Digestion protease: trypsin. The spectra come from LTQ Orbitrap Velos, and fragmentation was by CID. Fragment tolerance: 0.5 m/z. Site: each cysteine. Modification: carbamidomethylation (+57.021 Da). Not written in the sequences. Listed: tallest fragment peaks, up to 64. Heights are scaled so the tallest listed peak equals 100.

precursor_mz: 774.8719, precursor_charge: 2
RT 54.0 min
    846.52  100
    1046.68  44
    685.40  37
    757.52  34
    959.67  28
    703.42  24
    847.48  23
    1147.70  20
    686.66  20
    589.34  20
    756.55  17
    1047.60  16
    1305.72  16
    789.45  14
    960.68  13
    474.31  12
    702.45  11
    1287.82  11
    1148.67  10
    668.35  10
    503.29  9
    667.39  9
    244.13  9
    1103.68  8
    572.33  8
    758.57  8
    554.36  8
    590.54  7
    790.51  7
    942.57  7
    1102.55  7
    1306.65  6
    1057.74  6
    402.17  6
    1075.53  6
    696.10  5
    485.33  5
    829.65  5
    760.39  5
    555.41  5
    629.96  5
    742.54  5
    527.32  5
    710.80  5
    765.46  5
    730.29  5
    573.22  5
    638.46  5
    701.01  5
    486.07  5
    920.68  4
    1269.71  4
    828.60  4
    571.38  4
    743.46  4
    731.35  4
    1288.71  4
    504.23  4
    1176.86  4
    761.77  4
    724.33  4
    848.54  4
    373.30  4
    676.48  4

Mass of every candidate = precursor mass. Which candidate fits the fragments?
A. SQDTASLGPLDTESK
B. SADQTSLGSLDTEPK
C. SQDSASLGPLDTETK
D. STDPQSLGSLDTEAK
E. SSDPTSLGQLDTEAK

It is B, SADQTSLGSLDTEPK. A count of matched b and y ions gives 10 for A, 20 for B, 3 for C, 3 for D and 3 for E.

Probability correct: 99%
What each peak is: y2 244.13 | y3 373.30 | b4 402.17 | y4 474.31 | b5-H2O 485.33 | b5 503.29 | b5 13C 504.23 | y5-H2O 571.38 | b6-H2O or y5-NH3 572.33 | y5 589.34 | y5 13C 590.54 | y12²⁺ 638.46 | b7-H2O or y6-NH3 685.40 | y13²⁺ 696.10 | y6 702.45 | b7 703.42 | b8-H2O 742.54 | b8 760.39 | y7 789.45 | y7 13C 790.51 | y8-H2O 828.60 | y8 846.52 | b9 847.48 | b9 13C 848.54 | y9 959.67 | y9 13C 960.68 | y10 1046.68 | y10 13C 1047.60 | b11 1075.53 | y11 1147.70 | y11 13C 1148.67 | b13 1305.72 | b13 13C 1306.65